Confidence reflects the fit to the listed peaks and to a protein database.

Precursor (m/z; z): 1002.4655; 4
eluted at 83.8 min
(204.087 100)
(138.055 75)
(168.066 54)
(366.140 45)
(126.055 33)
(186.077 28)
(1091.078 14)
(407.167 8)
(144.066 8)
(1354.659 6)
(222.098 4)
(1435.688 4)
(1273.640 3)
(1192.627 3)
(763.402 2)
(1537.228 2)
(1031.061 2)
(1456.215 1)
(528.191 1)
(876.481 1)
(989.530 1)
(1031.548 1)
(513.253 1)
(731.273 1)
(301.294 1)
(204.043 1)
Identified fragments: no ion series assigned
Suggested sequence: not identified

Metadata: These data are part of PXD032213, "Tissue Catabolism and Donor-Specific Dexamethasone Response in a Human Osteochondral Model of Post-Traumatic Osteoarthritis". Species of origin: Homo sapiens. Pooled culture medium (50 µL) and cartilage tissue digested with trypsin; nanoLC (EASY-nLC 1000, PepMap C18 25 cm) coupled to Q Exactive HF-X, DDA, label-free top-3 peptide quantification in Proteome Discoverer. Experimental condition: material: articular cartilage; clinical group: normal (Collins grade 0-1); treatment: no treatment; time: 21 days culture; medium: low-glucose phenol red-free DMEM. Digestion of the proteins employed trypsin. Mass spectrometer: Q Exactive HF-X. Fragmentation method: HCD.